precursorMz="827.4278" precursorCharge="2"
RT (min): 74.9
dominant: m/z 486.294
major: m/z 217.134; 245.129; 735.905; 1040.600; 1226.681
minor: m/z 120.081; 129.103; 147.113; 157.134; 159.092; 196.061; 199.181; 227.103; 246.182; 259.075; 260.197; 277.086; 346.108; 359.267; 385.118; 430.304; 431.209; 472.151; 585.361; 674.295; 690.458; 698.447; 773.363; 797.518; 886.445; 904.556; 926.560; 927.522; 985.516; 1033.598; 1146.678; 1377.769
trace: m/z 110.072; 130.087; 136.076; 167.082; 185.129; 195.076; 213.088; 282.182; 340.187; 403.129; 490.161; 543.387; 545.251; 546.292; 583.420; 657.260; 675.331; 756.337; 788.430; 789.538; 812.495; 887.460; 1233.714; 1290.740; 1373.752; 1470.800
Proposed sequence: EM(+15.99)SGSLEDVFLAIVK (0.99)
Theoretical neutral mass: 1652.8331 Da
Mass error: +4.8 ppm
Matched intensity: 29%
Bond coverage: 12 of 14
From protein: Annexin A4 isoform X1 (anxa4, A0AC58GJ28)
Position in protein: 229-243
Species: Danio rerio
Annotated peaks: y(1) (147.113), y(2) (246.182), y(3) (359.267), y(4) (430.304), y(5) (543.387), y(6) (690.458), y(8) (904.556), y(9) (1033.598), y(10) (1146.678), y(11) (1233.714), y(12) (1290.740), y(13) (1377.769), b(2) (277.086), y(1)-H2O (129.103), y(1)-NH3 (130.087), b(2)-CH4SO (213.088), b(2)-H2O (259.075), b(3)-H2O (346.108), b(4)-H2O (403.129), b(5)-H2O (490.161), F immonium (120.081)
Likely interfering peptide: ALPFWNEVIVPEIK/2 at m/z 827.97, with b(2) (185.129), y(2) (260.197), b(3) (282.182), y(4) (486.294), y(5) (585.361), y(6) (698.447), y(7) (797.518), y(8) (926.560), y(9) (1040.600), y(10) (1226.681), y(11) (1373.752), y(12) (1470.800)

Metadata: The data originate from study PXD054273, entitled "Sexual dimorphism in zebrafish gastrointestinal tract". The sample analysed here came from Danio rerio. Recorded for this sample: material: gastrointestinal tract. The digesting enzyme was trypsin. Which instrument and fragmentation? Q Exactive HF and HCD.